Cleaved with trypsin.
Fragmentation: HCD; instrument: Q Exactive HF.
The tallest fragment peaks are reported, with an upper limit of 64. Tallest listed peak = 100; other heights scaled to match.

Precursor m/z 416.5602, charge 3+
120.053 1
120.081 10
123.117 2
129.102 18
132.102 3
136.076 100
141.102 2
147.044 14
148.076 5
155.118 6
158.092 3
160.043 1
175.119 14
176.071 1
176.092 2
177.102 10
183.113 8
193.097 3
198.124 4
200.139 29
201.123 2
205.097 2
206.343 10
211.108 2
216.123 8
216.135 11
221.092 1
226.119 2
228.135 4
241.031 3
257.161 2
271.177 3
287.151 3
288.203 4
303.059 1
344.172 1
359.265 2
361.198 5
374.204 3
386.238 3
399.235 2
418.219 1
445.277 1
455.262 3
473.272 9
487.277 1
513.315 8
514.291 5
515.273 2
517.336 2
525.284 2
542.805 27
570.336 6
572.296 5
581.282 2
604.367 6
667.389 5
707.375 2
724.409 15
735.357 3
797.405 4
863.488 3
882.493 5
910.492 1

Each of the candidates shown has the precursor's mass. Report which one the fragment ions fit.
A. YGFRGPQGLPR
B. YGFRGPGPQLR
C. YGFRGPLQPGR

Answer: B

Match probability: 0.99
Peaks accounted for:
120.081  imm(F)
136.076  imm(Y)
158.092  y1-NH3
175.119  y1
177.102  internal GF-CO
193.097  a2
198.124  internal PQ-CO
205.097  internal GF
221.092  b2
226.119  internal PQ
257.161  y4++
271.177  y2-NH3
288.203  y2
361.198  internal GFR
399.235  y3-NH3
418.219  internal GFRG
513.315  y4
514.291  y9++
542.805  y10++
570.336  y5
581.282  b5
667.389  y6
724.409  y7
735.357  b7
863.488  y8-NH3